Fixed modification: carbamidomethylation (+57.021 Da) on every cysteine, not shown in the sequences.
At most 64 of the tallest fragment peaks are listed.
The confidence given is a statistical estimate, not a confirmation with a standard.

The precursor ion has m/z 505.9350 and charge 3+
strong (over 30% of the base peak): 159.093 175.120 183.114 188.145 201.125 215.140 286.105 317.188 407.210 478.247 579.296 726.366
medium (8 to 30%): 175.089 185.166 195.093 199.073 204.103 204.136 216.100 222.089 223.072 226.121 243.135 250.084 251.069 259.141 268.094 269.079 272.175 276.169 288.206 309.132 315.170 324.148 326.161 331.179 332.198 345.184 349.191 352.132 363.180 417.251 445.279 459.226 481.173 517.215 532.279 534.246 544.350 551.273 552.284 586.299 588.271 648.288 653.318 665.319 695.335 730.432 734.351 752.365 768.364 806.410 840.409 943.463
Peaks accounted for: 159.093 [W immonium]; 199.073 [b2-NH3]; 204.136 [y2]; 216.100 [b2]; 315.170 [y3-NH3]; 332.198 [y3]; 445.279 [y4]; 459.226 [b4]; 544.350 [y5]; 588.271 [b5]; 730.432 [y6]; 768.364 [b7-H2O]
Candidates:
1) TNDKEPTWVLQGK 0.90
Modified residues: none
Elemental formula: C67H106N18O22
Error: +6.8 ppm
Backbone bonds with an ion: 8 of 12
Measured neutral mass: 1514.783 Da
Residues whose order the peaks leave open: T1-N2, D3-K4, P6-T7, G12-K13

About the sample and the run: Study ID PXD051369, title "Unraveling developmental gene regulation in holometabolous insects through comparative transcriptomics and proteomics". Species: Bombyx mori. Sample conditions: material: whole animal; time: egg, freshly laid (white); stage: egg. enzyme=trypsin. Acquired on Orbitrap Exploris 480 with HCD.